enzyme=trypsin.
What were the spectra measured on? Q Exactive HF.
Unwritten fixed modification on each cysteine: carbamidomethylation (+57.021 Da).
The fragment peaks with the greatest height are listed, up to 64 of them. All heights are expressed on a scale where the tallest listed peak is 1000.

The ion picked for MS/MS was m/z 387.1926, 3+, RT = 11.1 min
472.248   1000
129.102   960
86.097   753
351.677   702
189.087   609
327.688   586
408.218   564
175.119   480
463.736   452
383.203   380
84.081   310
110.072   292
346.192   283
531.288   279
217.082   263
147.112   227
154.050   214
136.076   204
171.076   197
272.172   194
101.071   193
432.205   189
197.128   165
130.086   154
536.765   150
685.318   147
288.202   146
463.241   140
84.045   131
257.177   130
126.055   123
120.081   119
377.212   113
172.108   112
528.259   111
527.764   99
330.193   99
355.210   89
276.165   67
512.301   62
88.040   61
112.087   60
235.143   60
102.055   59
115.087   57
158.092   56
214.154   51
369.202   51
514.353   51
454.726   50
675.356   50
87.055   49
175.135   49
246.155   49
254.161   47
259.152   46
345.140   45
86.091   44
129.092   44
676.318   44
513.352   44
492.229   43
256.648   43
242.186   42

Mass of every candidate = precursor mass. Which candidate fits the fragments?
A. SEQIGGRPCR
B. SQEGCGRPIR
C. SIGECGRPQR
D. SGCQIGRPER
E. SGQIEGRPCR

Result: A, SEQIGGRPCR. Totals of matched b and y ions: 8 for A, 5 for B, 2 for C, 2 for D and 3 for E.

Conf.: confident, 99%
What each peak is: y8^2+ = 472.248 | imm L/I = 86.097 | y6^2+ = 351.677 | a2 = 189.087 | y7^2+ = 408.218 | y1 = 175.119 | y8-NH3^2+ = 463.736 | b2 = 217.082 | imm Q = 101.071 | y3 = 432.205 | y9^2+ = 536.765 | y6-NH3 = 685.318 | imm E-H2O = 84.045 | y9-NH3^2+ = 528.259 | y9-H2O^2+ = 527.764 | imm R-NH3 = 112.087 | imm E = 102.055 | y1-NH3 = 158.092 | RP internal = 254.161 | b3 = 345.140